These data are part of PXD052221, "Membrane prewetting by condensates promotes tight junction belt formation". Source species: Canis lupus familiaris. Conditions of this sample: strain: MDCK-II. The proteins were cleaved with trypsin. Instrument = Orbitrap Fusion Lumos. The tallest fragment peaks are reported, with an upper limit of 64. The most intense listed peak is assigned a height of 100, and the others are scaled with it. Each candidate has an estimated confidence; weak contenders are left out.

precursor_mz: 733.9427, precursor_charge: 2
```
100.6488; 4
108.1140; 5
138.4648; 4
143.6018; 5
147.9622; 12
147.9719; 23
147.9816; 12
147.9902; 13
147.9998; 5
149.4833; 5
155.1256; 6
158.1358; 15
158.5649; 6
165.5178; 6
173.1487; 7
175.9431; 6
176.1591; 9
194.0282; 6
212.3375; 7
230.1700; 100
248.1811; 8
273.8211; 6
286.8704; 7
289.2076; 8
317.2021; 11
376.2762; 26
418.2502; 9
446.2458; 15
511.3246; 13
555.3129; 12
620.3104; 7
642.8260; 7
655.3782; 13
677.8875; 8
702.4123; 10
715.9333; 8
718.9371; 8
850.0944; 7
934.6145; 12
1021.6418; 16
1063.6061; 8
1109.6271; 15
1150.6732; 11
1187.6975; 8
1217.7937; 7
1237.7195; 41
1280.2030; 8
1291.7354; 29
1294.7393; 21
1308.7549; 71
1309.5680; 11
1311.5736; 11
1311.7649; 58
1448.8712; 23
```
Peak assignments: 376.2762 is y1+, 934.6145 is y4+, 1021.6418 is y5+, 511.3246 is y5++, 317.2021 is b1+, 446.2458 is b2+, 620.3104 is b4+, 289.2076 is a1+, 418.2502 is a2+, 230.1700 is cleaved tag
ID: (tmt)-SESSNK(tmt)K(tmt) (confidence 0.95)
Modifications: a TMT 6/10/11-plex tag on the N-terminus, a TMT 6/10/11-plex tag on K6 and a TMT 6/10/11-plex tag on K7; Elemental formula: C54[13C]12H114N13[15N]3O20; Precursor mass error: -0.0 ppm; Precursor neutral mass: 1465.871 Da; Order not fixed by the main ion series: N5-K6